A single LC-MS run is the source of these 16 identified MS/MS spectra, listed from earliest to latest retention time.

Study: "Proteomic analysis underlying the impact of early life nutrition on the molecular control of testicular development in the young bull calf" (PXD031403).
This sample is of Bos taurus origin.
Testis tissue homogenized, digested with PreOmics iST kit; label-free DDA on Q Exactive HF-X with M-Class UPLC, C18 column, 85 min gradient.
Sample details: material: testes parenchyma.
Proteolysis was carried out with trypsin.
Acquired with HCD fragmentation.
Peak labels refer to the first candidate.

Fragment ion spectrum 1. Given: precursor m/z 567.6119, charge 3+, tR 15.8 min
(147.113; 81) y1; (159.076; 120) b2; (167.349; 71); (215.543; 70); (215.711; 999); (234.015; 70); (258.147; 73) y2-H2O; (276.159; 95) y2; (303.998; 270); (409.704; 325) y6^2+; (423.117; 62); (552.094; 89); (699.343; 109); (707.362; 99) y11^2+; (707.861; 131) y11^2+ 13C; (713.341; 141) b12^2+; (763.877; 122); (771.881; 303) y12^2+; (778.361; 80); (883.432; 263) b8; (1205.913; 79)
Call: SAEVRPQDERQEEK (confidence 0.90)

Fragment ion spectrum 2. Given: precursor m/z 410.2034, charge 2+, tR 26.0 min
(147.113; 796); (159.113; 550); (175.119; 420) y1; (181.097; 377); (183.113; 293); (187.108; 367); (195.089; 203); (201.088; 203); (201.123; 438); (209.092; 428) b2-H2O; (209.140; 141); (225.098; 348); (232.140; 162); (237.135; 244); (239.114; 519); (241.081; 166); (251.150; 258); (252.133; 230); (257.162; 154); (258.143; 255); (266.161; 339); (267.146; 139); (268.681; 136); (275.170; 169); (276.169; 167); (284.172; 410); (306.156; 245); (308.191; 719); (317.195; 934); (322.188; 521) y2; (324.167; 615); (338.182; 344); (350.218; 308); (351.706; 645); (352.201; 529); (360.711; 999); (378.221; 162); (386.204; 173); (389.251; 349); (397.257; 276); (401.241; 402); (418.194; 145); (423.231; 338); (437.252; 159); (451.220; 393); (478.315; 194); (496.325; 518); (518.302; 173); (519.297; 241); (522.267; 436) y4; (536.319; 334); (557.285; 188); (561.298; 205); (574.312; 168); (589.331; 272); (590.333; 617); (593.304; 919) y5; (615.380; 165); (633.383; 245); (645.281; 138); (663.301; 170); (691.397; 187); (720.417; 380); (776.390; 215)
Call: EPAAEFR (confidence 0.90)

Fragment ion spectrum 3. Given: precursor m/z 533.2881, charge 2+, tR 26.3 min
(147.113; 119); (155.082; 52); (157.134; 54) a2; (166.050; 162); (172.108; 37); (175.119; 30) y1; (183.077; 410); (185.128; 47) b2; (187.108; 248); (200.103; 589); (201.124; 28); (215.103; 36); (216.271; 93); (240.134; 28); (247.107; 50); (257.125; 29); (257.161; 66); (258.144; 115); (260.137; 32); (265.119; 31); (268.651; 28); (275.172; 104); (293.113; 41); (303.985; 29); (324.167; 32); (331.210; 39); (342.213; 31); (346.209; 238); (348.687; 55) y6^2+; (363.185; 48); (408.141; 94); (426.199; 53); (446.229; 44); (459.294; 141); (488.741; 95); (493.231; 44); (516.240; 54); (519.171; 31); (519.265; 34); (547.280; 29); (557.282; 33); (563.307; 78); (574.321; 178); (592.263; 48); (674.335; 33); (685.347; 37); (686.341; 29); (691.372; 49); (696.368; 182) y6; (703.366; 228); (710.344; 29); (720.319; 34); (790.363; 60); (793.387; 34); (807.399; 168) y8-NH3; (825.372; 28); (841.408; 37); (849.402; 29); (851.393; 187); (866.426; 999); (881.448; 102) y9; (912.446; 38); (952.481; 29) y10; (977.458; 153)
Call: LAGGAPETPPR (confidence 0.90)

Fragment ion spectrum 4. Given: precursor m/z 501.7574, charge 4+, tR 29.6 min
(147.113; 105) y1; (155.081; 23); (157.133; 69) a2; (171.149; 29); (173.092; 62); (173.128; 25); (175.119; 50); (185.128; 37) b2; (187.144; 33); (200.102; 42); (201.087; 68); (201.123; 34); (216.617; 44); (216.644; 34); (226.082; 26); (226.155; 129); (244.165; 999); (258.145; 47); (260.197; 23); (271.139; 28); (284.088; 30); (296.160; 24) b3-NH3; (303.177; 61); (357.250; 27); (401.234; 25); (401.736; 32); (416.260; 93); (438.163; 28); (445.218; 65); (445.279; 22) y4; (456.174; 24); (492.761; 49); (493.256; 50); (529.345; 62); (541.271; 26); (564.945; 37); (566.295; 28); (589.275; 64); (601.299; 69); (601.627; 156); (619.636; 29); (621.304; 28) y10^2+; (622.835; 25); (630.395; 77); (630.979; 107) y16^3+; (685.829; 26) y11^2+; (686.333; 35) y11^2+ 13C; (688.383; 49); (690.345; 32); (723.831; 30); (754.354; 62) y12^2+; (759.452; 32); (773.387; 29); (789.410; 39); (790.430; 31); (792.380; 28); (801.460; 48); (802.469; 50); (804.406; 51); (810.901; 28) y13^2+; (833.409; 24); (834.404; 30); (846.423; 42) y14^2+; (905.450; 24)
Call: LAQALHEMREQHDAQVK (confidence 0.90)

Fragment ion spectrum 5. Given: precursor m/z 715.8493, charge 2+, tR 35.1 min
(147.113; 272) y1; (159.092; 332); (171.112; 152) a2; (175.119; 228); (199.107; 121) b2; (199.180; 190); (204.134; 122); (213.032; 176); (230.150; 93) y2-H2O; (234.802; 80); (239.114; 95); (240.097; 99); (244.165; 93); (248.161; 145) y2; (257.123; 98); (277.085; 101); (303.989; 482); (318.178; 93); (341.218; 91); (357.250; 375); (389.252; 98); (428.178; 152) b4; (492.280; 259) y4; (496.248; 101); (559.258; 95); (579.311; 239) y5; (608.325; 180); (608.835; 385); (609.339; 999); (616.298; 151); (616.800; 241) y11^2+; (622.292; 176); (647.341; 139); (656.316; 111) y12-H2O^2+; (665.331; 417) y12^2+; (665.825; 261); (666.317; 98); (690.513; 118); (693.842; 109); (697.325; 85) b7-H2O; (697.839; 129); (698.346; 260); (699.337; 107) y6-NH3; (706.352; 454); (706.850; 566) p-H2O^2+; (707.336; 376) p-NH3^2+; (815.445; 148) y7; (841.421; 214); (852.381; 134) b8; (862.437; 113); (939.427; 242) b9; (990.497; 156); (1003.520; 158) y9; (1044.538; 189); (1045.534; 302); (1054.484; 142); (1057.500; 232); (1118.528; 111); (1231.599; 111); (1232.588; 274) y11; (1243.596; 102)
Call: TPNDSTVHSPFTK (confidence 0.99)

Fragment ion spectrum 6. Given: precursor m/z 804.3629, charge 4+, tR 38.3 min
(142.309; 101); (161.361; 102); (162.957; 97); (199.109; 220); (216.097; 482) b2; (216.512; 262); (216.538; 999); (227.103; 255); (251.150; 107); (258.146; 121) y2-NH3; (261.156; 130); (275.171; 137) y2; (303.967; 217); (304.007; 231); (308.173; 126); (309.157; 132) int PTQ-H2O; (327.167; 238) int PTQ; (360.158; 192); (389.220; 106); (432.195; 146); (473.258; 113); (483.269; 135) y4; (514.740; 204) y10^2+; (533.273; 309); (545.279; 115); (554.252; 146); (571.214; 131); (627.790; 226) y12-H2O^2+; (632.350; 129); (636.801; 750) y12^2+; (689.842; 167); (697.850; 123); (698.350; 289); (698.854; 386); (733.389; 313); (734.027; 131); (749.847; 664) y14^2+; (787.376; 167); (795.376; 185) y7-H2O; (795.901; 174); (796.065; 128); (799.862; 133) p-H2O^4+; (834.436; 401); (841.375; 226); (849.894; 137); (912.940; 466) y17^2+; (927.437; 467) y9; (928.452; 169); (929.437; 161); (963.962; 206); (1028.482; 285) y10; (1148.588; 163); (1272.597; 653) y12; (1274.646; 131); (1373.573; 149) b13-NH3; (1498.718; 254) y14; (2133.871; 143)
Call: TNSDSALHQSTM[Oxidation]TPTQPEPFTGGSQDAHQK (confidence 0.90)

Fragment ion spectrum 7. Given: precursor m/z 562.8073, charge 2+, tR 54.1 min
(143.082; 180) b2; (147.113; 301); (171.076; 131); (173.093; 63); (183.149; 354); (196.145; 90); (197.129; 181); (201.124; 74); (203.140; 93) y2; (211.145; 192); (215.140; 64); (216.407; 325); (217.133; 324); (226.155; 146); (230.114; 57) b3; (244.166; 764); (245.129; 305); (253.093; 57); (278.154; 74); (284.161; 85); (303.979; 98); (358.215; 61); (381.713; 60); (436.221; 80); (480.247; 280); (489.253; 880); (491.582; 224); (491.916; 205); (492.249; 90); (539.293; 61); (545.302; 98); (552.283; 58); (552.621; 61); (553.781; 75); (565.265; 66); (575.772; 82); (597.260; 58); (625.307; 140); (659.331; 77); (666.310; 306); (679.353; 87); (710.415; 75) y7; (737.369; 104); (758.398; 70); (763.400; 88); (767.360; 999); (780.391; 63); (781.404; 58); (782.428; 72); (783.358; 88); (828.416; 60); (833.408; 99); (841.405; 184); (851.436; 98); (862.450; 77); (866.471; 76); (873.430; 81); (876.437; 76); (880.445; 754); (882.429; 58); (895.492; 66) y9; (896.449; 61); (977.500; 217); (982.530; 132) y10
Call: AASGQGLHVTAL (confidence 0.90)

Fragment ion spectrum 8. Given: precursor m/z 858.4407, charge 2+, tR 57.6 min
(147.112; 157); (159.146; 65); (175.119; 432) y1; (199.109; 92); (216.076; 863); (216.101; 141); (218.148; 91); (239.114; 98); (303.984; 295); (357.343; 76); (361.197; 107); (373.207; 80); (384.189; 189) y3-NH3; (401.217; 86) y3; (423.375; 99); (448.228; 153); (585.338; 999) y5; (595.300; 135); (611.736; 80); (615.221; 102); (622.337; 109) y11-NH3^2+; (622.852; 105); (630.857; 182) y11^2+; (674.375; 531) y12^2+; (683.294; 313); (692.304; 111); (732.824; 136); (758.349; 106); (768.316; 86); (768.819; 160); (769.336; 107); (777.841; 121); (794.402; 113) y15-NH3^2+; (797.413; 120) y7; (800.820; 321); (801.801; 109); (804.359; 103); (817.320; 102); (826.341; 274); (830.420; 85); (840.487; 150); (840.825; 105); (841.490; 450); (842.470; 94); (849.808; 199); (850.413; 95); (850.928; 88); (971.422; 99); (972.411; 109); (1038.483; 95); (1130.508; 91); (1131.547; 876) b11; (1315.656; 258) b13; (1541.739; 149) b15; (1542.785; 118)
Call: [Gln->pyro-Glu]-QGAESPPLRPDLAPER (confidence 0.90)

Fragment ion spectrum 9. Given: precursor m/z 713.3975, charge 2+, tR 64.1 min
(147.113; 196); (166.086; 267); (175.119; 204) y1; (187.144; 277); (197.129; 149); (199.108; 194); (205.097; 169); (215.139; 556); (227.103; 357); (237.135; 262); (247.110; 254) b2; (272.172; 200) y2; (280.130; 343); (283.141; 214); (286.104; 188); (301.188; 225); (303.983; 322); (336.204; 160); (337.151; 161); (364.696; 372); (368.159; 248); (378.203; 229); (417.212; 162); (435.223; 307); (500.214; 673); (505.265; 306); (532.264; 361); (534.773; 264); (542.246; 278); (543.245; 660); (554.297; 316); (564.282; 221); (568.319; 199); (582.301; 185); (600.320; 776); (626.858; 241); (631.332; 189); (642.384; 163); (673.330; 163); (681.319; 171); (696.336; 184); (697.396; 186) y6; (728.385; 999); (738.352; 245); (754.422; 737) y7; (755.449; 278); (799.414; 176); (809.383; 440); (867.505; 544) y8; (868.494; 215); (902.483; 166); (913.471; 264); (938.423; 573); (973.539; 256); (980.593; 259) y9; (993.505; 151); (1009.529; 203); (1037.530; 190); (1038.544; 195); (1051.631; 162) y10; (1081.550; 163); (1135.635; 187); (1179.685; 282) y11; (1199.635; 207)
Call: VM[Oxidation]QALLGPQSLPR (confidence 0.99)

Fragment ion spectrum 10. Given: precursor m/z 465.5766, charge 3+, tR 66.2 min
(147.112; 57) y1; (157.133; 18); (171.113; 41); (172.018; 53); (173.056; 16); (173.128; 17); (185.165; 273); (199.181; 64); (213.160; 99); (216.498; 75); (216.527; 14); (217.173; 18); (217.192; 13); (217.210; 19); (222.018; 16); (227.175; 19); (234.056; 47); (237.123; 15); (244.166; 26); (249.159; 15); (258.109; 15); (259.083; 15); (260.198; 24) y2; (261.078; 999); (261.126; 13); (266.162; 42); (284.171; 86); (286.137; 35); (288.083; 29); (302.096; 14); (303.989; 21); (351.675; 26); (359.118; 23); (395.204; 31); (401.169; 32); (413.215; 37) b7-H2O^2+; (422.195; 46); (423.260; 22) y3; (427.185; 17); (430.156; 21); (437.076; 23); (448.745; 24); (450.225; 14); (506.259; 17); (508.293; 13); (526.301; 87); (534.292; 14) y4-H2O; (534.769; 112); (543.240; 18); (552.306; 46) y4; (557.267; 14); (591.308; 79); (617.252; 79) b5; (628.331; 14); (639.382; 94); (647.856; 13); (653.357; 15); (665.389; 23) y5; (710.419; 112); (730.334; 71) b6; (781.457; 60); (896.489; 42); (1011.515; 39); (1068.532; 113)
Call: SEREDLIEYLK (confidence 0.90)
Looks chimeric with: VLLGDDAALLEHK/3 at m/z 465.26, with b2 213.16, y2 284.17, y4 526.30, y5 639.38, y6 710.42, y7 781.46, y8 896.49, y9 1011.52, y10 1068.53

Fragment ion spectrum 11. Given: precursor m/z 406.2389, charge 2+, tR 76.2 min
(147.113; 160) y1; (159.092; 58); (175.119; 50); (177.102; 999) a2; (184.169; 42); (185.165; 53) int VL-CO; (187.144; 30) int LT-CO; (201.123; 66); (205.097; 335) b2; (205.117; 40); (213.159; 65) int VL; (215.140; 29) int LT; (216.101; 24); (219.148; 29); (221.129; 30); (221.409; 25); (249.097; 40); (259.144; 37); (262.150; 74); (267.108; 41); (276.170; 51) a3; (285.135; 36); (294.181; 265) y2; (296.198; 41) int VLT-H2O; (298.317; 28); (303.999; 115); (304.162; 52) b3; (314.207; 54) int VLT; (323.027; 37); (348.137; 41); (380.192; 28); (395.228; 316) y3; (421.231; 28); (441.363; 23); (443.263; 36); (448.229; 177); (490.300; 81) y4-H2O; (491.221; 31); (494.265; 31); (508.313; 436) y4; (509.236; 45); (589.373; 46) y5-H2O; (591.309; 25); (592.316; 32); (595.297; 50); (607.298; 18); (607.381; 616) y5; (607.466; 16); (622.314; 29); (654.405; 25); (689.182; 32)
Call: GFVLTFK (confidence 0.99)
Looks chimeric with: EHLELFWSR/3 at m/z 406.21, with y1 175.12, y2 262.15, b2 267.11, b3 380.19, y3 448.23, b4 509.24, y4 595.30

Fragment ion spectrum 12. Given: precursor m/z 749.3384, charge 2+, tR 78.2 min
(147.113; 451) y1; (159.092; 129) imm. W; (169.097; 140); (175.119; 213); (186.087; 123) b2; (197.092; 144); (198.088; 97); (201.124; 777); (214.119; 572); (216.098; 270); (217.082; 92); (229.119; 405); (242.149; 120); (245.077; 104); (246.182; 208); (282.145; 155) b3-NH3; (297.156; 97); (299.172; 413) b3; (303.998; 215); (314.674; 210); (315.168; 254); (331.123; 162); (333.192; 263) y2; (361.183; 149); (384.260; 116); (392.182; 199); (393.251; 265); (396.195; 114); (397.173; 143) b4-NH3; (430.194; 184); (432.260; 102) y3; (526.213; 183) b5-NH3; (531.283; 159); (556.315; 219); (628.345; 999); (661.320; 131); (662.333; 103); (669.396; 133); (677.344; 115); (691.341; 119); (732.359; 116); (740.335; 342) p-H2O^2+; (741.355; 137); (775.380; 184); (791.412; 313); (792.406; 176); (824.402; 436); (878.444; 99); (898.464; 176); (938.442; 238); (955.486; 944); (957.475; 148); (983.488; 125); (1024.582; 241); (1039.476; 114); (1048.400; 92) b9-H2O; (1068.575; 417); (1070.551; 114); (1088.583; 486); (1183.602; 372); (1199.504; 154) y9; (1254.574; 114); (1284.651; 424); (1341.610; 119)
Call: QGLDEMYNDVWK (confidence 0.99)
Looks chimeric with: VNTDLGNDLYFVK/2 at m/z 749.38, with b2 214.12, y2 246.18, b3 315.17, y3 393.25, b4 430.19, y4 556.32, y5 669.40, y7 898.46, y8 955.49, y9 1068.58, y10 1183.60, y11 1284.65

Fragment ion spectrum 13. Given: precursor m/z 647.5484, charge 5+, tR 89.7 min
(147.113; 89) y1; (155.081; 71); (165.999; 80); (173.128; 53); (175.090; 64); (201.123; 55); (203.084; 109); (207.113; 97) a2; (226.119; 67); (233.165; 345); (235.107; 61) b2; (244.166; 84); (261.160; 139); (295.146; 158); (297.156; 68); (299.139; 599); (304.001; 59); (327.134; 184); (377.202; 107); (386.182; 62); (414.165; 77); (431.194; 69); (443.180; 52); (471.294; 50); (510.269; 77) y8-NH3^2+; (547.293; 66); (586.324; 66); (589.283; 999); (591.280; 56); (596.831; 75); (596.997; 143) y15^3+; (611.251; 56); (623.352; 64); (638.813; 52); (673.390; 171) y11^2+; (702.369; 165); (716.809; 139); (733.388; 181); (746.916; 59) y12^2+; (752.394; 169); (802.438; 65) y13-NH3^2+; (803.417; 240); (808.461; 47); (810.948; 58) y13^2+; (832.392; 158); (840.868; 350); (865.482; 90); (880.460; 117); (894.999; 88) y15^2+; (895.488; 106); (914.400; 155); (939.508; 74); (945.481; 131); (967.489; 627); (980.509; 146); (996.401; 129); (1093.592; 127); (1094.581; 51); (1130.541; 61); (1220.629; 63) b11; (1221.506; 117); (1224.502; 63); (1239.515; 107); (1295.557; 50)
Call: FSPEEHPVLALPGAPAQFPVLEEHRPLQK (confidence 0.90)
Looks chimeric with: YYSFFDLNPK/2 at m/z 647.31, with y2 244.17, b2 327.13, b3 414.17, y4 471.29, y5 586.32, y6 733.39, y7 880.46, y8 967.49

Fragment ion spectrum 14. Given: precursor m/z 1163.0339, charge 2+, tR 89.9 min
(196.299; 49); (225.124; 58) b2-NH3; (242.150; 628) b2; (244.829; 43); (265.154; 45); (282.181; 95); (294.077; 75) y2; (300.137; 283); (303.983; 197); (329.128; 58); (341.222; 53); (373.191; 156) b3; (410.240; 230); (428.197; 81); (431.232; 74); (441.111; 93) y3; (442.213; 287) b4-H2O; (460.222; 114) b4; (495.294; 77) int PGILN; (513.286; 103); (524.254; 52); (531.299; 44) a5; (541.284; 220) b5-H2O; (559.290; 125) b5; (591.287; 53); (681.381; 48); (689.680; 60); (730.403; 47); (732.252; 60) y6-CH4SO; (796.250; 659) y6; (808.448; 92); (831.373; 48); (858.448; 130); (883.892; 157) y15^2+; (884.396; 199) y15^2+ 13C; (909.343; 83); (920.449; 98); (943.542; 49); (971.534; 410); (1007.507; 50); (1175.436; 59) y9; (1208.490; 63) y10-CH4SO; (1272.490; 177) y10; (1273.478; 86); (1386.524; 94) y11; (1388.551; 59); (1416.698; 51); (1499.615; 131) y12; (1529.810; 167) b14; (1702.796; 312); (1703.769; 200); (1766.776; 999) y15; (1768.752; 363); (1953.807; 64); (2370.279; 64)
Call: LQMSVPGILNPHEIPEEM[Oxidation]C[Carbamidomethyl]D (confidence 0.99)

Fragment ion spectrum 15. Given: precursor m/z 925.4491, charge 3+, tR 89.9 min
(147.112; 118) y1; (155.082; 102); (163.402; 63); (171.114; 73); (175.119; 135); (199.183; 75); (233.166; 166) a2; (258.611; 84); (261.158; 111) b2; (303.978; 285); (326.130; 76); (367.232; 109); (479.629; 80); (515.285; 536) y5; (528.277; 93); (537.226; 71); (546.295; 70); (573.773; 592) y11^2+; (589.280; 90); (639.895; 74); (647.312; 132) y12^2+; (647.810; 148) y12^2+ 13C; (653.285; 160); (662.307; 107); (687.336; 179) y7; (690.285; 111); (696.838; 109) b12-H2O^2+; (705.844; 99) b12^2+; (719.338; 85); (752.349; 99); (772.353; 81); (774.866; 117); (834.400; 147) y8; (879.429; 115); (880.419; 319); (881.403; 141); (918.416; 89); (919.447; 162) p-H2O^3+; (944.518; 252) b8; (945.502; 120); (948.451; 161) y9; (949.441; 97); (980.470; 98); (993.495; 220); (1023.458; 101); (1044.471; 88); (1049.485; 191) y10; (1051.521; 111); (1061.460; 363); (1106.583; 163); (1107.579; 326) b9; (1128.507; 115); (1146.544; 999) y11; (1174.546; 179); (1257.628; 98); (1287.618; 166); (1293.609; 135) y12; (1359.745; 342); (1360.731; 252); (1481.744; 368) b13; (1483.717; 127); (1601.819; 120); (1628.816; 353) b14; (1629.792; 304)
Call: FIEDARVLYSSEAFPTNFGDPEAAK (confidence 0.99)

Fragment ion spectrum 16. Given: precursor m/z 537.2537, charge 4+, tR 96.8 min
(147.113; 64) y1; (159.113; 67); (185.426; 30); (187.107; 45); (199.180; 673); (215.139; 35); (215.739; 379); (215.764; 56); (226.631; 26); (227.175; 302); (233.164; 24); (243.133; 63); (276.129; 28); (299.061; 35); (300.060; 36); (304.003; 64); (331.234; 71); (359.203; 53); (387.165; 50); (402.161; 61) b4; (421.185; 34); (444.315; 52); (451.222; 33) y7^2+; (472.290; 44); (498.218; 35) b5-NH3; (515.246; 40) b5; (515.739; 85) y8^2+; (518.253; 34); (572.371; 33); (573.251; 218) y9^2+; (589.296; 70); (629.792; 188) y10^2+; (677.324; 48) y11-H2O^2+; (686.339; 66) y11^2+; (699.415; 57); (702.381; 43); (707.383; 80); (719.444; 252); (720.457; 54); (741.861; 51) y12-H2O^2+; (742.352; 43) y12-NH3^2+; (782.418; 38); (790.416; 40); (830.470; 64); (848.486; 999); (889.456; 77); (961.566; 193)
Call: TGNELMEILDEMDQSHRK (confidence 0.90)
Looks chimeric with: LLEFQLALK/2 at m/z 537.83, with b2 227.18, y3 331.23, y4 444.32, y6 719.44, y7 848.49, y8 961.57